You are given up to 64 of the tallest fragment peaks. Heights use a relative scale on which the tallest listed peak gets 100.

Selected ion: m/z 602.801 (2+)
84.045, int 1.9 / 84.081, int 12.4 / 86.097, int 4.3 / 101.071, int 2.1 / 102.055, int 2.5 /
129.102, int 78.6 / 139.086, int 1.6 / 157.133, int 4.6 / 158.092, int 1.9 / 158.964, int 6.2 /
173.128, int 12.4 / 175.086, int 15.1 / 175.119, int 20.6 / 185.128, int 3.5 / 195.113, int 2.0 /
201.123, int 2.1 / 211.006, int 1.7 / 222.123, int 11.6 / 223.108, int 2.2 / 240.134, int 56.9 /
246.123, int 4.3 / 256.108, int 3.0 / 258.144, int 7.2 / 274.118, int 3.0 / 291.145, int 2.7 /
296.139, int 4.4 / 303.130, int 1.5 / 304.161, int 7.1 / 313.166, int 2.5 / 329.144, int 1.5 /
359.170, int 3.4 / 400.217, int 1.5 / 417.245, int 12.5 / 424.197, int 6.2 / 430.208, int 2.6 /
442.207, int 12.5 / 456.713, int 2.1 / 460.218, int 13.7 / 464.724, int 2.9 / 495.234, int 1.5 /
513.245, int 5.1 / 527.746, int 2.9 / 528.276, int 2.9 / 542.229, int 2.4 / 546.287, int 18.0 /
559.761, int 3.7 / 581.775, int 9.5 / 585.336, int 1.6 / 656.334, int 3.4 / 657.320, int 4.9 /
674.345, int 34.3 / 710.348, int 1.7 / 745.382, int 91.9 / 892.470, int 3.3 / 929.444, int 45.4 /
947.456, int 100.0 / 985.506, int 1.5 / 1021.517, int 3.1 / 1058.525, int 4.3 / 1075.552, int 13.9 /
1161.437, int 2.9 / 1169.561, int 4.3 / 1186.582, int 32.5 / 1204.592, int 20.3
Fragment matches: y1 (175.119) | y2 (304.161) | y3 (417.245) | y4 (546.287) | y5 (674.345) | y6 (745.382) | y7 (947.456) | y8 (1075.552) | b2 (258.144) | b3 (460.218) | y1-NH3 (158.092) | y3-NH3 (400.217) | y4-H2O (528.276) | y5-H2O (656.334) | y5-NH3 (657.320) | y7-H2O (929.444) | y8-NH3 (1058.525) | b2-H2O (240.134) | b3-H2O (442.207) | b4-H2O (513.245) | a1 (102.055) | parent (1204.592) | internal W[Oxidation]A-CO (246.123) | internal W[Oxidation]A (274.118) | internal AQE (329.144) | Imm-E-H2O (84.045) | Imm-K-NH3 (84.081) | Imm-L/I (86.097) | Imm-Q (101.071)
Potential peptides: {"EKW[Oxidation]AQELER": "90%"}
Modifications: oxidation on W3
Monoisotopic mass: 1203.5884 Da
Cleavages seen: 8 of 8
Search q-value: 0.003
Protein match: Uncharacterized protein (NVIE_004540, A0A060HGB8)
Protein positions: 57-65
Observed mass: 1203.587 Da
Stretches of unproven order: none

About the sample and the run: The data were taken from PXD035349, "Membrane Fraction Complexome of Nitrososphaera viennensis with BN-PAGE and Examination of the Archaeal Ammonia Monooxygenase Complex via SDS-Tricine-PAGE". The biological source of the sample is Nitrososphaera viennensis EN76. Sample conditions: strain: EN76; material: membrane fraction; medium: freshwater medium with ammonium chloride and pyruvate; setting: continuous bioreactor culture; extract: n-dodecyl-beta-D-maltoside solubilised membrane proteins, gel bands. enzyme=trypsin. The mass spectrometer was Q Exactive HF. Charge deconvolution was applied to those fragments whose charge was readable.